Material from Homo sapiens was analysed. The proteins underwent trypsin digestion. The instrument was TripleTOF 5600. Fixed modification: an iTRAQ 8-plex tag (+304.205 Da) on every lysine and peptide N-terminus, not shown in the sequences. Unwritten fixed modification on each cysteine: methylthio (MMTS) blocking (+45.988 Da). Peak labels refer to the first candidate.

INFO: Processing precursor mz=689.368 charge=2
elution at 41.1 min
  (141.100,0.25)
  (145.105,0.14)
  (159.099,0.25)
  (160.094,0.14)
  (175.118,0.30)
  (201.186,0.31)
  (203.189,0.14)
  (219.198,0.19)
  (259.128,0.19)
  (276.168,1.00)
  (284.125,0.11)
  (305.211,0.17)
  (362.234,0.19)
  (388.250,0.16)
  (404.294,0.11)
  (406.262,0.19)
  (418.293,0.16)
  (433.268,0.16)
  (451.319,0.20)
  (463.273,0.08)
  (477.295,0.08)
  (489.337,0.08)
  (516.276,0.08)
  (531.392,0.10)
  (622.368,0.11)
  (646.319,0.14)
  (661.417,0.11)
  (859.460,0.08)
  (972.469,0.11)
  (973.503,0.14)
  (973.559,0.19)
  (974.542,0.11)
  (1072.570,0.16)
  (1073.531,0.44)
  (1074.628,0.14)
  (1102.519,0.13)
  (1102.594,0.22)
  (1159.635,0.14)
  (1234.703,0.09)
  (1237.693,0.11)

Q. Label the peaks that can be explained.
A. 175.118 is y1, 276.168 is y2, 972.469 is y8, 406.262 is b1, 477.295 is b2, 1102.594 is b7, 305.211 is whole tag

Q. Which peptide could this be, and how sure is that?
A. TAYFSLDTR (95%)

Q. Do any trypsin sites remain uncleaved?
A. Count: 0.

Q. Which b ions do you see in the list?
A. b1, b2 and b7.

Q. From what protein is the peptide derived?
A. Cadherin-1 (CDH1, P12830), residues 66 to 74.